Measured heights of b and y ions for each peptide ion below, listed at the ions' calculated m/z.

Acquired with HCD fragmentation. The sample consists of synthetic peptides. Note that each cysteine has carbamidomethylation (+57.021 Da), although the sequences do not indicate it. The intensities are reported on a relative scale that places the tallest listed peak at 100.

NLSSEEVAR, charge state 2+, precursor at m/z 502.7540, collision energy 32
(175.12,9) y1
(228.13,22) b2
(246.16,4) y2
(315.17,3) b3
(345.22,5) y3
(474.27,9) y4
(603.31,7) y5
(690.34,26) y6
(759.35,4) b7
(777.37,100) y7

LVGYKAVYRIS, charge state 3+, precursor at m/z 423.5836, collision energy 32
(106.05,2) y1
(213.16,7) b2
(270.18,1) b3
(375.24,5) y3
(418.75,18) y7++
(500.28,4) y8++
(525.81,1) b9++
(528.80,17) y9++
(538.30,29) y4
(578.33,13) y10++
(637.37,39) y5
(708.40,100) y6
(836.50,25) y7
(999.56,2) y8
(1056.58,2) y9

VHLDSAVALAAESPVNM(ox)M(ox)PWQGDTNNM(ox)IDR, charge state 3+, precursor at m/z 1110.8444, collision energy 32
(175.12,38) y1
(237.13,52) b2
(290.15,30) y2
(350.22,26) b3
(397.21,7) b8++
(403.23,16) y3
(453.76,12) b9++
(465.25,14) b4
(489.27,20) b10++
(550.27,9) y4
(552.28,12) b5
(623.31,58) b6
(664.31,14) y5
(681.36,5) b14++
(683.30,6) y11++
(722.38,80) b7
(731.82,35) y12++
(778.35,12) y6
(793.42,100) b8
(805.34,8) y13++
(861.43,13) b17++
(878.86,5) y14++
(879.40,28) y7
(906.50,78) b9
(935.88,5) y15++
(977.54,74) b10
(994.43,18) y8
(1033.94,24) y17++
(1048.58,37) b11
(1051.45,99) y9
(1077.46,6) y18++
(1177.62,40) b12
(1179.51,40) y10
(1264.65,41) b13
(1365.59,10) y11
(1460.77,9) b15
(1462.64,80) y12
(1464.65,14) b27++
(1609.67,7) y13

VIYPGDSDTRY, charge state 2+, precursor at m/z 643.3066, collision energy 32
(182.08,12) y1
(213.16,38) b2
(338.18,3) y2
(376.22,2) b3
(439.23,40) y3
(455.70,54) y8++
(530.30,2) b5
(537.23,14) y9++
(554.26,3) y4
(641.29,19) y5
(756.32,11) y6
(813.34,39) y7
(910.39,100) y8
(1073.45,28) y9
(1186.54,3) y10

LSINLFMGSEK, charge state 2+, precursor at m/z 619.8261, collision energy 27
(147.11,4) y1
(201.12,41) b2
(276.16,3) y2
(314.21,3) b3
(363.19,6) y3
(420.21,25) y4
(428.25,18) b4
(463.23,2) y8++
(519.77,18) y9++
(541.33,8) b5
(551.25,35) y5
(563.28,2) y10++
(688.40,2) b6
(698.32,87) y6
(811.40,48) y7
(925.44,100) y8
(1038.53,44) y9
(1125.56,37) y10

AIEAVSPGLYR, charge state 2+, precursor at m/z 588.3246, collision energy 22
(175.12,2) y1
(185.13,54) b2
(303.17,6) y5++
(314.17,33) b3
(338.18,7) y2
(346.69,6) y6++
(385.21,53) b4
(396.22,2) y7++
(484.28,41) b5
(496.26,28) y9++
(508.29,3) y4
(552.81,3) y10++
(571.31,18) b6
(605.34,60) y5
(692.37,100) y6
(791.44,35) y7
(838.47,1) b9
(862.48,29) y8
(991.52,35) y9

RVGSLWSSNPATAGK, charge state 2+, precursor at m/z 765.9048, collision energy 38
(147.11,20) y1
(204.13,50) y2
(256.18,2) b2
(275.17,36) y3
(376.22,29) y4
(393.72,5) b7++
(400.23,4) b4
(447.26,3) y5
(494.25,3) b9++
(513.31,16) b5
(542.78,6) b10++
(544.31,21) y6
(699.39,22) b6
(745.38,2) y8
(786.43,12) b7
(832.42,3) y9
(873.46,18) b8
(987.50,100) b9
(1018.50,2) y10
(1084.55,2) b10
(1155.59,9) b11
(1256.64,9) b12
(1327.68,5) b13
(1384.70,5) b14

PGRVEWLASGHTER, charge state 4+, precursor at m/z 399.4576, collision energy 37
(155.08,2) b2
(156.09,4) b3++
(175.12,61) y1
(270.15,16) b5++
(271.64,43) y4++
(300.15,19) y5++
(304.16,23) y2
(311.18,27) b3
(343.66,33) y6++
(363.19,17) b6++
(379.18,18) y7++
(405.21,100) y3
(410.25,8) b4
(419.73,4) b7++
(539.29,78) b5
(542.27,23) y4
(599.29,44) y5
(686.32,65) y6
(725.37,39) b6
(757.36,49) y7
(838.46,8) b7
(870.44,8) y8
(909.49,2) b8

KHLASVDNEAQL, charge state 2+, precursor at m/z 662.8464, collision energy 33
(132.10,22) y1
(260.16,60) y2
(266.16,37) b2
(331.20,10) y3
(376.21,12) b7++
(379.25,51) b3
(433.23,37) b8++
(450.28,45) b4
(497.75,100) b9++
(533.27,49) b10++
(537.31,18) b5
(597.30,16) b11++
(636.38,31) b6
(751.41,34) b7
(865.45,37) b8
(994.50,51) b9
(1065.53,76) b10
(1193.59,6) b11